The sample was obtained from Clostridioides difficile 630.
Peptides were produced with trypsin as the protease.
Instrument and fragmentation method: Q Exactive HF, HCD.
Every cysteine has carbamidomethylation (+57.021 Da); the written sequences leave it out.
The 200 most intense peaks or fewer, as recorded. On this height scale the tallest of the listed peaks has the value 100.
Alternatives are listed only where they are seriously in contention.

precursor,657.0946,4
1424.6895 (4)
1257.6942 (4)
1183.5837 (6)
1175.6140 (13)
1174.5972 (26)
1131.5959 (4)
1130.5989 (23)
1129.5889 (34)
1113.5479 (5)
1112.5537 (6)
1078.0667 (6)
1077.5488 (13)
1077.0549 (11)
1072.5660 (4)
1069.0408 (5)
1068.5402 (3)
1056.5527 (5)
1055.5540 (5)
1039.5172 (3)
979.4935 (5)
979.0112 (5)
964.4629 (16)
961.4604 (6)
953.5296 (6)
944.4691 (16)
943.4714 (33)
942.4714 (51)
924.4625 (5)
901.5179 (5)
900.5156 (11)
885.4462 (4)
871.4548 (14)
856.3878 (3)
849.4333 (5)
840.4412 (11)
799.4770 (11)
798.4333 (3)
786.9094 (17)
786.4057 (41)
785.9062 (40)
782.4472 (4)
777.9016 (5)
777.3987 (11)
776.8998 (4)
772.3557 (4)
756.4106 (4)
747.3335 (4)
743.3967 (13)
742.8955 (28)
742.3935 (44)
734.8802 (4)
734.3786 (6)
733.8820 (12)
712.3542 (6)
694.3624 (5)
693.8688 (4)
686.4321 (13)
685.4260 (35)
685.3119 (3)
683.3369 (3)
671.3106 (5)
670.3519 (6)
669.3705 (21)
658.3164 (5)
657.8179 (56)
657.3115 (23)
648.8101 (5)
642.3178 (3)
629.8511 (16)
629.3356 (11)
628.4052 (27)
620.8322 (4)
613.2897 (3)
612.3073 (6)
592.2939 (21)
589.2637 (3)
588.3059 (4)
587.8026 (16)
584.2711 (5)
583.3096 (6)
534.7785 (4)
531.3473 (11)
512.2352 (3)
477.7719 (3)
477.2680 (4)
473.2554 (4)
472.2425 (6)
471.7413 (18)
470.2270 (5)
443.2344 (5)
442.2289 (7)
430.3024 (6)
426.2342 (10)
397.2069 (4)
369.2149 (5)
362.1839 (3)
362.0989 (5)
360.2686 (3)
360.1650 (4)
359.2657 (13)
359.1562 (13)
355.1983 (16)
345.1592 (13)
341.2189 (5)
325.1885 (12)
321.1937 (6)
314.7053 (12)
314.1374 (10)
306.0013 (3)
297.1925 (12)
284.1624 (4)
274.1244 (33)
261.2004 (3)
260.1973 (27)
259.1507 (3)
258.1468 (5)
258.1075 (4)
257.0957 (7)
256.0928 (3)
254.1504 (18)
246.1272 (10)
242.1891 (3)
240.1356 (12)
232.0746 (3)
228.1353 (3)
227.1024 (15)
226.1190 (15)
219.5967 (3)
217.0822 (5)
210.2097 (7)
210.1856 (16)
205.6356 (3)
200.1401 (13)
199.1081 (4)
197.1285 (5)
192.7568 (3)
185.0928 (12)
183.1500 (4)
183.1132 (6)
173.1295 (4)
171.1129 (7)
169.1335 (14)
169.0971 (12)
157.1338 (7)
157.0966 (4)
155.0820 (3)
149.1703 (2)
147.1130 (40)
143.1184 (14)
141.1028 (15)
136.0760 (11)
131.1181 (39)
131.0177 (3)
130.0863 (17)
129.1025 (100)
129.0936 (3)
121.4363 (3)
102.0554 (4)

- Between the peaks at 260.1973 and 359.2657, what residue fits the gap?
  Difference 99.0684, in line with valine (V) (residue mass 99.0684).

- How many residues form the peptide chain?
  The peptide has 26 residues.

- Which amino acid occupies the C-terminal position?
  It is lysine (K).

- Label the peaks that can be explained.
  102.06 (immonium E); 129.10 (y1-H2O); 130.09 (y1-NH3); 143.12 (internal GI-CO); 147.11 (y1); 155.08 (internal GP); 157.10 (internal SP-CO); 169.13 (internal PV-CO); 171.11 (internal GI); 185.09 (internal SP); 197.13 (internal PV); 199.11 (internal PT); 200.14 (internal AK); 217.08 (internal SE); 227.10 (internal PE); 232.07 (internal CA); 240.14 (internal EK-H2O); 246.13 (a2); 258.15 (internal EK); 260.20 (y2); 261.20 (y2 isotope); 274.12 (b2); 284.16 (internal PVS); 297.19 (internal AKP); 314.14 (internal SPE); 314.71 (y6++); 345.16 (b3); 355.20 (internal PEK); 359.27 (y3); 360.27 (y3 isotope); 369.21 (internal PTAV); 430.30 (y4); 442.23 (internal SPEK); 470.23 (internal PVSEG); 471.74 (b9++); 472.24 (b9++ isotope); 473.26 (b4); 531.35 (y5); 583.31 (internal PVSEGI); 584.27 (internal PEKGGD); 620.83 (y13-NH3++); 628.41 (y6); 629.34 (y13++); 669.37 (b6); 685.43 (y7); 686.43 (y7 isotope); 693.87 (y14++); 733.88 (y15-NH3++); 734.38 (y15-NH3++ isotope); 734.88 (y15-NH3++ 2nd isotope); 742.39 (y15++); 742.90 (y15++ isotope); 743.40 (y15++ 2nd isotope); 756.41 (b7); 776.90 (y16-H2O++); 777.40 (b15++); 777.90 (b15++ isotope); 782.45 (y8-NH3); 785.91 (y16++); 786.41 (y16++ isotope); 786.91 (y16++ 2nd isotope); 799.48 (y8); 885.45 (b8); 900.52 (y9); 901.52 (y9 isotope); 924.46 (b9-H2O); 942.47 (b9); 943.47 (b9 isotope); 944.47 (b9 2nd isotope); 979.01 (y20++); 1055.55 (b10); 1056.55 (b10 isotope); 1068.54 (y22-NH3++); 1069.04 (y22-NH3++ isotope); 1072.57 (y11); 1077.05 (y22++); 1077.55 (y22++ isotope); 1112.55 (y12-NH3); 1113.55 (y12-NH3 isotope); 1129.59 (y12); 1130.60 (y12 isotope); 1131.60 (y12 2nd isotope); 1174.60 (b24-H2O++); 1183.58 (b24++); 1257.69 (y13)

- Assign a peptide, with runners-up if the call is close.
  #1 LCAKPVSEGISPEKGGDTNGPTAVIK - very high

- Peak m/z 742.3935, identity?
  Peak m/z 742.3935 -> y15++: the last 15 residues (PEKGGDTNGPTAVIK), charge 2+.

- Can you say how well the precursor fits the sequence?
  Theory gives m/z 657.0943; the error is then +0.5 ppm.

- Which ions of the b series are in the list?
  b2, b3, b4, b6, b7, b8, b9, b10, b15 and b24.

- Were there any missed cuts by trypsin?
  1 (after K14).